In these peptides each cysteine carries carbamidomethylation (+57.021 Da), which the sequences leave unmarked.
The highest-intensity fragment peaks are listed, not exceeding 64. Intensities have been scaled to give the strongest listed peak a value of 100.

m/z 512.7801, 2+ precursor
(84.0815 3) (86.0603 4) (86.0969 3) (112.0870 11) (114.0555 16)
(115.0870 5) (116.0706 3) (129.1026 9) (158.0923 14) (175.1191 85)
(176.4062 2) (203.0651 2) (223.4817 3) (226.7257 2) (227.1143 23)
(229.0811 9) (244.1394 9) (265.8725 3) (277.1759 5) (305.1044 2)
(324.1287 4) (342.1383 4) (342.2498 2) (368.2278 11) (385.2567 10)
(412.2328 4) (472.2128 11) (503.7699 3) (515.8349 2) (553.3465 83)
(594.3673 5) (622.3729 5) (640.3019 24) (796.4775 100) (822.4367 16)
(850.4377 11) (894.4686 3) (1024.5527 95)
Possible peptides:
  (+42.01)-ADSRPAPLR	near certain, 99%
Modifications: acetylation on the N-terminus
Theoretical neutral mass: 1023.5461 Da
Precursor mass error: -0.5 ppm
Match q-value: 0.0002
From protein: Thioredoxin domain-containing protein (BJF96_g930, A0A2J8EDF3)
Protein positions: 2-10
Organism: Verticillium dahliae
Order not fixed by the main ion series: S3-R4, P5-A6, P7-L8
What each peak is: a1 (86.0603) | L/I immonium (86.0969) | R-NH3 immonium (112.0870) | b1 (114.0555) | y1-NH3 (158.0923) | y1 (175.1191) | internal-DS (203.0651) | b2 (229.0811) | internal-SR (244.1394) | y5 2+ (277.1759) | y3-NH3 (368.2278) | y3 (385.2567) | internal-SRPA (412.2328) | b4 (472.2128) | precursor-H2O 2+ (503.7699) | y5 (553.3465) | b6 (640.3019) | y7 (796.4775) | b8 (850.4377) | y8-NH3 (894.4686) | precursor (1024.5527)

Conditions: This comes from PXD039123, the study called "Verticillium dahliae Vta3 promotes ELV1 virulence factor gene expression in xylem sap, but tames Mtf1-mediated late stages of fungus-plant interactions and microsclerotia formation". Sample from Verticillium dahliae JR2. The study examines how the transcription factor Vta3 of the tomato wilt fungus Verticillium dahliae controls virulence genes and the regulator Mtf1. For proteomics, GFP-Trap pull-downs from the wild type, a free-GFP strain and a Vta3-GFP strain tested whether Mtf1 co-purifies with Vta3. Mycelium grown 5 days in potato dextrose medium; protein extraction, GFP-Trap agarose pull-down, chloroform-methanol extraction, trypsin digest with RapiGest, StageTip cleanup; nanoLC-MS/MS on Q Exactive HF (HCD), MaxQuant/Perseus label-free analysis. Recorded for this sample: strain: JR2; material: mycelium; medium: potato dextrose medium; time: 5 days growth; extract: GFP-Trap pull-down eluate. Digested with trypsin. MS used: Q Exactive HF. Where isotope peaks gave a fragment's charge, it was converted to its singly charged m/z.